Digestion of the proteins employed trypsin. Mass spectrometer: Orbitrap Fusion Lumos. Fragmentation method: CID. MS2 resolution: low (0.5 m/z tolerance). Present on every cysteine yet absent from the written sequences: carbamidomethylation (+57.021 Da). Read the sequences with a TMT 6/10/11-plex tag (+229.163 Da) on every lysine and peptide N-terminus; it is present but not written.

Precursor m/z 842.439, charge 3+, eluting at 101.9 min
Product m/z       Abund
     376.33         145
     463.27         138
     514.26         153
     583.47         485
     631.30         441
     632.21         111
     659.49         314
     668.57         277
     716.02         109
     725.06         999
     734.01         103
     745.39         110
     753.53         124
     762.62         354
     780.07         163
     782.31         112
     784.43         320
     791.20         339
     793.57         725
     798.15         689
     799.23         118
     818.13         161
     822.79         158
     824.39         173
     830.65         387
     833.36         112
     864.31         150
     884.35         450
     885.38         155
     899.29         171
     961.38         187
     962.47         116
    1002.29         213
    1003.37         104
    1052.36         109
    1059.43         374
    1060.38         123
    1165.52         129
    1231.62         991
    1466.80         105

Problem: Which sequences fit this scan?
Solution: GLNPDGTPALSTLGGFS(+79.97)PASK (near certain)

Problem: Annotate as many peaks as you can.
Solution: 376.33: y1, 463.27: y2, 514.26: b3, 583.47: b10++, 631.30: y4, 632.21: y4 isotope, 668.57: b12-H2O++, 725.06: b13-H2O++, 734.01: b13++, 753.53: b14-H2O++, 762.62: b14++, 782.31: b15-H2O++ or b15-NH3++, 791.20: b15++, 798.15: y5, 799.23: y5 isotope, 822.79: y15-H3PO4++, 864.31: b16++, 884.35: b7, 885.38: b7 isotope, 899.29: b17-H3PO4++, 961.38: y8-H3PO4, 962.47: y8-H3PO4 isotope, 1002.29: y7, 1003.37: y7 isotope, 1052.36: b9, 1059.43: y8, 1060.38: y8 isotope, 1165.52: b10, 1466.80: b13

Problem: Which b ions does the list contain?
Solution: b3, b7, b9, b10, b13, b14, b15 and b16.

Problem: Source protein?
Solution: Cyclin-L1 (CCNL1, Q9UK58), residues 319 to 339.

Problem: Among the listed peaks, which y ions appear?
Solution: y1, y2, y4, y5, y7 and y8.

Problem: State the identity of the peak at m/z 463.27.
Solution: The ion y2 accounts for m/z 463.27: the last 2 residues (SK), charge 1+.